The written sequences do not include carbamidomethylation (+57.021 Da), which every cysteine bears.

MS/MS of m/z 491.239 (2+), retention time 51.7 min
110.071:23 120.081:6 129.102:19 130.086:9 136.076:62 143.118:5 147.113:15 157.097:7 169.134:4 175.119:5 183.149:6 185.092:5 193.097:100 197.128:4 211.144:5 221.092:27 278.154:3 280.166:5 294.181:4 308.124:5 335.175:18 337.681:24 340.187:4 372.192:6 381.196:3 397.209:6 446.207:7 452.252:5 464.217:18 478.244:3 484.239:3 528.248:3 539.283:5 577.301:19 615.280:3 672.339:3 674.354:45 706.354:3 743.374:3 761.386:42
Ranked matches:
* GYSPLEGMK: almost certain, 99%
PTMs: none; Formula: C43H68N10O14S; Calculated mass: 980.4637 Da; Backbone bonds with an ion: 7 of 8; Order not fixed by the main ion series: G1-Y2
Fragment annotation: 147.11 (y1), 278.15 (y2), 335.18 (y3), 464.22 (y4), 577.30 (y5), 674.35 (y6), 337.68 (y6^2), 761.39 (y7), 381.20 (y7^2), 221.09 (b2), 308.12 (b3), 129.10 (y1-H2O), 130.09 (y1-NH3), 446.21 (y4-H2O), 743.37 (y7-H2O), 372.19 (y7-H2O^2), 193.10 (a2), 157.10 (SP-CO internal), 183.15 (PL-CO internal), 185.09 (SP internal), 211.14 (PL internal), 340.19 (PLE internal), 397.21 (PLEG internal), 528.25 (PLEGM internal), 136.08 (imm(Y))

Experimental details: Digestion enzyme: trypsin. The spectra come from Orbitrap Exploris 480, and fragmentation was by HCD.